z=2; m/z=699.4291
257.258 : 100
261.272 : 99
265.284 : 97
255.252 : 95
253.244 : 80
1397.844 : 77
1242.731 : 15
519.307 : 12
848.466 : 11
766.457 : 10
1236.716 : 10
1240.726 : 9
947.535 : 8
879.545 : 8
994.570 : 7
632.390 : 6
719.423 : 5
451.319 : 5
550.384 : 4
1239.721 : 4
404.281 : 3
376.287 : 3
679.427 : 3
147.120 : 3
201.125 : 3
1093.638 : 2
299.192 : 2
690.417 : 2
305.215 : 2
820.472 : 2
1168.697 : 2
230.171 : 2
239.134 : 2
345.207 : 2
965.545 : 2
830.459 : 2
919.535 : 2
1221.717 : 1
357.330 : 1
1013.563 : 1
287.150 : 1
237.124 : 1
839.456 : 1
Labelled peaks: {"305.215": "whole tag", "376.287": "a1", "404.281": "b1", "451.319": "y1", "519.307": "b2", "550.384": "y2", "632.390": "b3", "679.427": "y3", "690.417": "precursor-H2O++", "719.423": "b4", "766.457": "y4", "820.472": "a5", "830.459": "b5-H2O", "848.466": "b5", "879.545": "y5", "919.535": "a6", "947.535": "b6", "994.570": "y6", "1397.844": "precursor"}
Suggested sequence: [TMTpro]-VDISEVK[TMTpro] 0.90
Molecular formula: C50[13C]14H110N10[15N]4O19
Theoretical neutral mass: 1396.8423 Da
Mass error: +1.0 ppm
Intensity explained: 24%
Bond coverage: 6 of 6
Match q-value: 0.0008
Neutral mass: 1396.844 Da
Order not shown by the fragments: none

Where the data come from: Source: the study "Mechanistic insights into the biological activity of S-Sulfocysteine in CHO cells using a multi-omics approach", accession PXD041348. The material is from Cricetulus griseus. Recorded for this sample: run type: fraction series; strain: CHO-K1 GS; material: cells; extract: tryptic peptides, high pH reversed-phase fraction; fraction: fraction 3. The enzyme used for digestion was trypsin. Acquired on timsTOF Pro.